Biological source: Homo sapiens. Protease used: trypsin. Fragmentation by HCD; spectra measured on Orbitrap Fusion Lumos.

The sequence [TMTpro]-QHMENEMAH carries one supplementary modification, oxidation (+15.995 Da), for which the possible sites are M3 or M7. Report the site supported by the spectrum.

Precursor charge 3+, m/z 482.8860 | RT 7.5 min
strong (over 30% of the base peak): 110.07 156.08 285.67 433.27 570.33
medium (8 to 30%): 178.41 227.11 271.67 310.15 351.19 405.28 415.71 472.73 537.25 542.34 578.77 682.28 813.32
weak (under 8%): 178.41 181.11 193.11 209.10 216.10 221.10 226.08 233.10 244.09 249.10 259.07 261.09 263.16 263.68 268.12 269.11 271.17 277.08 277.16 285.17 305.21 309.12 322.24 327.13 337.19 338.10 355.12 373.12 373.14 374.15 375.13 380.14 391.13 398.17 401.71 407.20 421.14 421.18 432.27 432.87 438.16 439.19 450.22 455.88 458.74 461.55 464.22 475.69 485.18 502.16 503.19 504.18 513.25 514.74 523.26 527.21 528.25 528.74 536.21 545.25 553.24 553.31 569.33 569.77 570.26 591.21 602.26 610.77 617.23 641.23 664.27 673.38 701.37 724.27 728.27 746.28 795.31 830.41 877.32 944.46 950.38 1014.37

For b4++ at 415.71, b5++ at 472.73 and b6++ at 537.25, M7 gives a match and placement on M3 gives none. The modified residue is M7: [TMTpro]-QHMENEM[Oxidation]AH.

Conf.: confident, 99%
Annotation:
mz,ion
156.08,y1
227.11,y2
374.15,y3
503.19,y4
617.23,y5
309.12,y5++
746.28,y6
877.32,y7
1014.37,y8
433.27,b1
570.33,b2
285.67,b2++
701.37,b3
351.19,b3++
830.41,b4
415.71,b4++
944.46,b5
472.73,b5++
537.25,b6++
610.77,b7++
209.10,y2-H2O
310.15,y3-CH4SO
439.19,y4-CH4SO
485.18,y4-H2O
553.24,y5-CH4SO
682.28,y6-CH4SO
728.27,y6-H2O
813.32,y7-CH4SO
950.38,y8-CH4SO
553.31,b2-NH3
277.16,b2-NH3++
407.20,b4-NH3++
464.22,b5-NH3++
528.25,b6-H2O++
528.74,b6-NH3++
602.26,b7-NH3++
405.28,a1
542.34,a2
673.38,a3
461.55,p-CH4SO+++
216.10,int(EN-CO)
226.08,int(EN-H2O)
233.10,int(ME-CO)
244.09,int(EN)
259.07,int(EM[Oxidation]-H2O)
261.09,int(ME)
269.11,int(HM)
277.08,int(EM[Oxidation])
355.12,int(ENE-H2O)
373.12,int(NEM[Oxidation]-H2O)
373.14,int(ENE)
375.13,int(MEN)
391.13,int(NEM[Oxidation])
504.18,int(MENE)
110.07,imm. H
305.21,cleaved tag